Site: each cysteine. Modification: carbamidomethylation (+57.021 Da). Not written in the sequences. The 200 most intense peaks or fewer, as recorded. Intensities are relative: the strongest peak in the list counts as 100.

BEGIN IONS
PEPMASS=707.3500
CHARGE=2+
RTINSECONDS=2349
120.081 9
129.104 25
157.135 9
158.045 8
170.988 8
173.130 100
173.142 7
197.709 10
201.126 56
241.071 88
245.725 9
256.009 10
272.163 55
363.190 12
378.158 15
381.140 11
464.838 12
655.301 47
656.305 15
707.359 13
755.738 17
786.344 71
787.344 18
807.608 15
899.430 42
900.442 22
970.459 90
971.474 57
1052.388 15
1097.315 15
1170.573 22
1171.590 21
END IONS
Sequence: SRSLALMYESEK
Posterior probability: 0.90
Mods: none
Elemental formula: C60H100N16O21S
Explained intensity: 47%
Bond coverage: 6 of 11
Taxon: Homo sapiens
Precursor neutral mass: 1412.685 Da
Marked peaks:
363.190: y3
655.301: y5
786.344: y6
899.430: y7
970.459: y8
1170.573: y10
129.104: y1-H2O
707.359: precursor++
272.163: SLA internal
656.305: y5 iso1
787.344: y6 iso1
900.442: y7 iso1

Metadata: organism=Homo sapiens. Fragmentation was done with HCD.